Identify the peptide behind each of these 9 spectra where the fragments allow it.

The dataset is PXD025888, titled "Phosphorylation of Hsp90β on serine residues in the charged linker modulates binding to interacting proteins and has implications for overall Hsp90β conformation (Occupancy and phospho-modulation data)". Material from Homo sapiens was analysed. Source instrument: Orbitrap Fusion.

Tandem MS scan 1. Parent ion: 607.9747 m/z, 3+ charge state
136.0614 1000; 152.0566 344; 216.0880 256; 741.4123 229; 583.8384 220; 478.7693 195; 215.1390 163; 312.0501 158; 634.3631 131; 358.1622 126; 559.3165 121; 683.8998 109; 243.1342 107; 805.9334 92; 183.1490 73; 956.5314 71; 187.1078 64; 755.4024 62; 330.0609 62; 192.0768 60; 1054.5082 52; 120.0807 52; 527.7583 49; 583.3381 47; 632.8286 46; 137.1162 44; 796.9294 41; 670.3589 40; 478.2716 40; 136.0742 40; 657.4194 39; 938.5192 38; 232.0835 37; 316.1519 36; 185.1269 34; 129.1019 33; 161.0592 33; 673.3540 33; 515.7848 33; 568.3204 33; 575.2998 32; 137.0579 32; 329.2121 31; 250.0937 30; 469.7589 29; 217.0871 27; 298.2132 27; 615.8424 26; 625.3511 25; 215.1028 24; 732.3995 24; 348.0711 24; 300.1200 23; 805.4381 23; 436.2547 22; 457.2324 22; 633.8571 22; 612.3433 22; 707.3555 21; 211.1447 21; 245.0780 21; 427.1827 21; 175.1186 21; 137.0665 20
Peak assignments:
y5+	755.40
y8+ +PSD	1054.51
y8++	527.76
y10++ +PI	632.83
b2+ +IE	243.13
b3+ +D	358.16
b4+ +V	457.23
y1-H2O+	137.12
y5-H3PO4+	657.42
y5-H3PO4++	329.21
y8-H3PO4+	956.53
y8-H3PO4++	478.77
y10-H3PO4++	583.84
y11-H3PO4++	634.36
y12-H3PO4++	683.90
y13-H3PO4++	741.41
y14-H3PO4++	805.93
a2+	215.14
int(PSD)	300.12
int(DVT)	316.15
Proposed peptide: IEDVTPIPSDS[+79.9663]TR[+10.0083]R[+10.0083]K[+8.0142]
Chance of being right: 0.70
Not ruled out: IEDVTPIPSDST[+79.9663]R[+10.0083]R[+10.0083]K[+8.0142] (0.25)

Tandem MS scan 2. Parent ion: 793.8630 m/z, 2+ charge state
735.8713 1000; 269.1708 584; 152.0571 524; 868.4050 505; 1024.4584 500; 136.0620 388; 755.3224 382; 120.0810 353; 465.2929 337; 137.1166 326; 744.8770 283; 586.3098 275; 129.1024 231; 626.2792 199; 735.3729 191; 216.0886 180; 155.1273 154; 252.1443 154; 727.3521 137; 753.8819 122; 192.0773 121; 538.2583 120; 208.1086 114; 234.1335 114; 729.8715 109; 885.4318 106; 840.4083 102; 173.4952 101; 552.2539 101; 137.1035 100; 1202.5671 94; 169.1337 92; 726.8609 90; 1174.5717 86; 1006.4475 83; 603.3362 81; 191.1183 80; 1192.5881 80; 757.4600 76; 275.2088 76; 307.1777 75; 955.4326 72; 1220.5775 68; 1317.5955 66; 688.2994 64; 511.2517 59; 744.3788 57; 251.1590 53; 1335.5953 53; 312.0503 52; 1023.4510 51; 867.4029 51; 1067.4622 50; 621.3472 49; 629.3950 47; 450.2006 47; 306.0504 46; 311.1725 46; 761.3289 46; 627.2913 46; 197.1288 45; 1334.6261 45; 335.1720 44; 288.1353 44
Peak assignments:
y1+ +K[+8.0142]	155.13
y2+ +N	269.17
y4+ +PV	465.29
b4+	511.25
b5+ +D	626.28
b6+ +E	755.32
b7+ +I	868.41
b8+ +S	955.43
y1-H2O+	137.12
y2-H2O+	251.16
y2-NH3+	252.14
y6-H3PO4+	621.35
b9-H3PO4+	1024.46
b11-H3PO4+	1220.58
b12-H3PO4+	1334.63
a7+	840.41
parent-H3PO4++	744.88
int(PVN)	311.17
b5+ isotope	627.29
Proposed peptide: R[+10.0083]SQEDEISS[+79.9663]PVNK[+8.0142]
Chance of being right: 0.95
Not ruled out: -

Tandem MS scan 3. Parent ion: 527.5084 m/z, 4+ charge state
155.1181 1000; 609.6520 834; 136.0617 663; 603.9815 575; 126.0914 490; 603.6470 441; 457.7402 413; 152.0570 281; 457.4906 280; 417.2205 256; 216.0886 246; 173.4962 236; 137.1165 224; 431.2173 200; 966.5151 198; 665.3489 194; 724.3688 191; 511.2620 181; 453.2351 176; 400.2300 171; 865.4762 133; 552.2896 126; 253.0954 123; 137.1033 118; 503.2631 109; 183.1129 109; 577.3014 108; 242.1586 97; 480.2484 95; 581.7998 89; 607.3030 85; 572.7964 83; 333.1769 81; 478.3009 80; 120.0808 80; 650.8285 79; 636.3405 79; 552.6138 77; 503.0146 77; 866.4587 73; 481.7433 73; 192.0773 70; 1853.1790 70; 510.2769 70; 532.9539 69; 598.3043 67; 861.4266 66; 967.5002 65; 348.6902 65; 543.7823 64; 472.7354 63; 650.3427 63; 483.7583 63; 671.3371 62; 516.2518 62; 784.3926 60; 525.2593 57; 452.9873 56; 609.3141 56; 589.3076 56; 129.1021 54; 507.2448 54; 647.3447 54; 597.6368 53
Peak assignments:
y2+ +SK[+8.0142]	242.16
y4+ +GT	400.23
y6+ +HQ	665.35
y6++	333.18
y8+ +SL	865.48
y9+ +T	966.52
y9++	483.76
y10++ +H	552.29
y15+++	577.30
y16+++ +P	609.65
y16++++	457.49
y17+++ +L	647.34
y1-H2O+	137.12
y5-H2O+	510.28
y5-NH3+	511.26
y10-NH3++	543.78
b2-H3PO4+	183.11
b10-H3PO4++	572.80
a2+	253.10
parent-H3PO4++++	503.01
int(PDR[+10.0083]T)	480.25
int(PDR[+10.0083]TPF)	724.37
immonium F	120.08
y16++++ isotope	457.74
parent-H3PO4++++ isotope	503.26
Proposed peptide: S[+79.9663]LPDR[+10.0083]TPFHTSLHQGTSK[+8.0142]
Chance of being right: 0.60
Not ruled out: SLPDR[+10.0083]T[+79.9663]PFHTSLHQGTSK[+8.0142] (0.35)

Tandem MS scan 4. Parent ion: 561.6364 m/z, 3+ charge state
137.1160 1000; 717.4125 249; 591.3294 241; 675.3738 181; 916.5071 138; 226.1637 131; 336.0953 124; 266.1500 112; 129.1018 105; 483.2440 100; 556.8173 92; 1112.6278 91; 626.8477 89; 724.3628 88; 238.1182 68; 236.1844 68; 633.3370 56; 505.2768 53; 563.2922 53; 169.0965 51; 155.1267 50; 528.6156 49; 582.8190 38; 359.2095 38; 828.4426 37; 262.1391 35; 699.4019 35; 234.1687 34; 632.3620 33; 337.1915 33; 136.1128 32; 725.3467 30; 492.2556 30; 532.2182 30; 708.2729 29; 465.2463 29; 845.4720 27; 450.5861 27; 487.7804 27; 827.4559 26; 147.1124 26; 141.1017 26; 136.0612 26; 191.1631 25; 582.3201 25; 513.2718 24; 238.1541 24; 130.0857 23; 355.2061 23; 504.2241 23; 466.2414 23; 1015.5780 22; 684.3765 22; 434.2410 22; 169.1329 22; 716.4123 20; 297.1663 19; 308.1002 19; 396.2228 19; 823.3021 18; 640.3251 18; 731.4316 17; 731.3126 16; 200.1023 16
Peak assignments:
y1+ +K[+8.0142]	155.13
y2+ +A	226.16
y3+ +E	355.21
y6+ +PK[+8.0142]E	717.41
y6++	359.21
y7+ +Q	845.47
y8+ +A	916.51
y9+ +V	1015.58
y10+ +P	1112.63
y10++	556.82
y11++ +S[+79.9663]	640.33
y13++ +PA	724.36
y13+++	483.24
y14+++ +K[+8.0142]	528.62
b2+ +VK[+8.0142]	236.18
y1-H2O+	137.12
y3-H2O+	337.19
y4-H2O+	466.24
y6-H2O+	699.40
y7-H2O+	827.46
y7-NH3+	828.44
y12-H3PO4++	626.85
y13-H3PO4++	675.37
b11-H2O++	591.33
int(PA-CO)	141.10
int(PA)	169.10
int(AQ)	200.10
int(K[+8.0142]P)	234.17
int(PAS[+79.9663])	336.10
int(PVAQ)	396.22
int(PK[+8.0142]EE)	492.26
int(PAS[+79.9663]PV)	532.22
int(PK[+8.0142]EEA)	563.29
Proposed peptide: VK[+8.0142]PAS[+79.9663]PVAQPK[+8.0142]EEAK[+8.0142]
Chance of being right: 0.99
Not ruled out: -

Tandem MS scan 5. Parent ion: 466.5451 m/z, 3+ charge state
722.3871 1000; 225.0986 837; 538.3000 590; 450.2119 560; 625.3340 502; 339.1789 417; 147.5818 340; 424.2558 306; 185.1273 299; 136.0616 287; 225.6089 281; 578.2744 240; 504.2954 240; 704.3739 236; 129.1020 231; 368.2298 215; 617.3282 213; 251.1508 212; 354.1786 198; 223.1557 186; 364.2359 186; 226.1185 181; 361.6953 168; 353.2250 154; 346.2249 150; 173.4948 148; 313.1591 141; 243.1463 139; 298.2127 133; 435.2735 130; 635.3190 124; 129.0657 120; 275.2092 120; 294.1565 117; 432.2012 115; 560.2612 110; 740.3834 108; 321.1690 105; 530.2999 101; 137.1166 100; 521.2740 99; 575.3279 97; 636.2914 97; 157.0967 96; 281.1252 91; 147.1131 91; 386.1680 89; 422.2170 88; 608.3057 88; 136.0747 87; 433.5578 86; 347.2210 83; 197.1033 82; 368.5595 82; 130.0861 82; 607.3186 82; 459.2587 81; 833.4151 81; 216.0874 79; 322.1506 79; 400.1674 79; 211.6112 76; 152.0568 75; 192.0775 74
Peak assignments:
y1+ +R[+10.0083]	185.13
y2+ +L	298.21
b2+ +HS	225.10
b3+ +P	322.15
b4+ +Q	450.21
b4++	225.61
b5+ +Q	578.27
y4-H3PO4+	424.26
y5-H3PO4+	538.30
y6-H3PO4+	625.33
y7-H3PO4+	722.39
y7-H3PO4++	361.70
b4-H2O+	432.20
b5-H2O+	560.26
b5-NH3++	281.13
a2+	197.10
a3+	294.16
a4+	422.22
int(PQ)	226.12
int(PQQ)	354.18
Proposed peptide: HSPQQPSNGS[+79.9663]LR[+10.0083]
Chance of being right: 0.98
Not ruled out: -

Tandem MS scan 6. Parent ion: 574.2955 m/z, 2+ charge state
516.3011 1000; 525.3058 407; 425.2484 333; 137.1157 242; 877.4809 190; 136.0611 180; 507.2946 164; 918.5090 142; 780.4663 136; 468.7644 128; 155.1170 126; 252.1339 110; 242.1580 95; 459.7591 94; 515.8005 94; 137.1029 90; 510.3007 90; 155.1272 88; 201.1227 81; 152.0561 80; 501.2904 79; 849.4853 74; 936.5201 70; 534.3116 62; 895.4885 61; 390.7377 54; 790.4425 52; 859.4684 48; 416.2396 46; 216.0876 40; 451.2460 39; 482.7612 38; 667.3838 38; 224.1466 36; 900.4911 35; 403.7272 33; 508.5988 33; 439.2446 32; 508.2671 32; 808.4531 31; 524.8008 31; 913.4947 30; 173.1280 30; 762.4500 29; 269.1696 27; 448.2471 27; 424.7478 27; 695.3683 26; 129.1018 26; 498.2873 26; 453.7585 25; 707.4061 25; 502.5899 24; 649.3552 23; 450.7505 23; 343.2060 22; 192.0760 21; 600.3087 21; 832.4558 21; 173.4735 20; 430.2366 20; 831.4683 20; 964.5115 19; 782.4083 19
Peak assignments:
y1+ +K[+8.0142]	155.13
y2+ +S	242.16
y3+ +T	343.21
y4+ +S	430.24
y6+ +R[+10.0083]A	667.38
y7+ +L	780.47
y7++	390.74
b2+ +LS	201.12
y1-H2O+	137.12
y2-H2O+	224.15
y7-H2O+	762.45
y8-H3PO4+	849.49
y8-H3PO4++	425.25
y9-H3PO4+	936.52
y9-H3PO4++	468.76
b7-H3PO4+	707.41
b8-H3PO4+	808.45
b9-H3PO4+	895.49
b9-H3PO4++	448.25
a2+	173.13
parent-H3PO4++	525.31
Proposed peptide: LSS[+79.9663]LR[+10.0083]ASTSK[+8.0142]
Chance of being right: 0.99
Not ruled out: -

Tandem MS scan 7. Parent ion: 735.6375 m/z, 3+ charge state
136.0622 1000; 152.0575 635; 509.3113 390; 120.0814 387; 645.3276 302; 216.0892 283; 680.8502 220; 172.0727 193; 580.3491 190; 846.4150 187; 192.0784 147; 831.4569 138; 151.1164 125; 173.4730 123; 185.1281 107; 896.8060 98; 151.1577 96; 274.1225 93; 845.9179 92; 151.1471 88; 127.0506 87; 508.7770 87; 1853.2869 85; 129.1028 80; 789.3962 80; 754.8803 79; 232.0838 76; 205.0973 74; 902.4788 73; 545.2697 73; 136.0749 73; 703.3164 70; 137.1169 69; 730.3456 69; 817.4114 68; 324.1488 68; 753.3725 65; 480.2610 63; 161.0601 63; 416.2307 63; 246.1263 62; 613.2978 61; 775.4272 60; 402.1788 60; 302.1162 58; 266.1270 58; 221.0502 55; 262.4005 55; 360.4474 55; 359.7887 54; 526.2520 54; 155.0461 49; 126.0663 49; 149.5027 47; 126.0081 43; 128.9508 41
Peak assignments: no ion series assigned
Proposed peptide: no confident match

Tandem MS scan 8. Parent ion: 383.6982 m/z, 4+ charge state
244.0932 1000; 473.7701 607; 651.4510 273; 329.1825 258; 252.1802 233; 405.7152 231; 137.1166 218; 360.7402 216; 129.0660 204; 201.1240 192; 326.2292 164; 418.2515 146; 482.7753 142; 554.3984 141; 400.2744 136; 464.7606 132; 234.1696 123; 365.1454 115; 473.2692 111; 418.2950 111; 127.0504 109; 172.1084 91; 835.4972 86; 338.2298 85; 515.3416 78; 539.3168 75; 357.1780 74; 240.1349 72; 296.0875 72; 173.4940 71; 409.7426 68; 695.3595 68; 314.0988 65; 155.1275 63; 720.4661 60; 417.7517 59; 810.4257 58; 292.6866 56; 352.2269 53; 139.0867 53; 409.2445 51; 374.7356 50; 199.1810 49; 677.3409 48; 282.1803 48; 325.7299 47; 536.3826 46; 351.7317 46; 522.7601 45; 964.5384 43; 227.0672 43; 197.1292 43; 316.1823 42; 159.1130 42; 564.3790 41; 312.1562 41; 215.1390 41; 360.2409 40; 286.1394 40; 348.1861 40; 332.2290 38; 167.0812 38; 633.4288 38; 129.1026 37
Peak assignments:
y1+ +K[+8.0142]	155.13
y2+ +P	252.18
y4+ +K[+8.0142]R[+10.0083]	554.40
y5+ +P	651.45
y5++	326.23
b2+ +AG	129.07
b3+ +D	244.09
b4+ +L	357.18
y1-H2O+	137.12
y2-H2O+	234.17
y3-H2O+	400.27
y4-H2O+	536.38
y6-H3PO4++	360.74
y7-H3PO4+	835.50
y7-H3PO4++	418.25
y8-H3PO4+	964.54
y8-H3PO4++	482.78
y8-H2O++	522.76
y9-H3PO4++	539.32
a4+	329.18
int(GDL)	286.14
Proposed peptide: AGDLLEDS[+79.9663]PK[+8.0142]R[+10.0083]PK[+8.0142]
Chance of being right: 0.99
Not ruled out: -

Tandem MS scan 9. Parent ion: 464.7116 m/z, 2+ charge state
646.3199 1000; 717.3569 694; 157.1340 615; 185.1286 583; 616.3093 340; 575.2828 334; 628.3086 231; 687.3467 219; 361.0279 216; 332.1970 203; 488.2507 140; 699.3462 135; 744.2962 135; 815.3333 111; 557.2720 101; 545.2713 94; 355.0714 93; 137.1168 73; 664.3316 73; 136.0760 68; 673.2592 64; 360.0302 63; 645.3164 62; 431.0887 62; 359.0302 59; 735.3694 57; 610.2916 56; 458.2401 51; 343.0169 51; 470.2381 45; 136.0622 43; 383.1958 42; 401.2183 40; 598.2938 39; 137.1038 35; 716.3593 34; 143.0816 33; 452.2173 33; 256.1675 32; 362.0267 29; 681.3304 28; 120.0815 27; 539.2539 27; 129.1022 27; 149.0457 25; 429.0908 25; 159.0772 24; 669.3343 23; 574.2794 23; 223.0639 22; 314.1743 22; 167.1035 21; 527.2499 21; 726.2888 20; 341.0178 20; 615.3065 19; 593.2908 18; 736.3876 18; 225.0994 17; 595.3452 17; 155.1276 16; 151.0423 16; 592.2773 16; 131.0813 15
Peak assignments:
y2+ +FR[+10.0083]	332.20
y5+ +SSS[+79.9663]	673.26
y7+ +AA	815.33
b2+ +IA	185.13
b3+ +A	256.17
b7+	744.30
y3-H3PO4+	401.22
y4-H3PO4+	488.25
y5-H3PO4+	575.28
y7-H3PO4+	717.36
b7-H3PO4+	646.32
b7-H2O+	726.29
a2+	157.13
int(AS-CO)	131.08
int(AA)	143.08
int(AS)	159.08
immonium F	120.08
Proposed peptide: IAASSS[+79.9663]FR[+10.0083]
Chance of being right: 0.75
Not ruled out: IAASS[+79.9663]SFR[+10.0083] (0.20)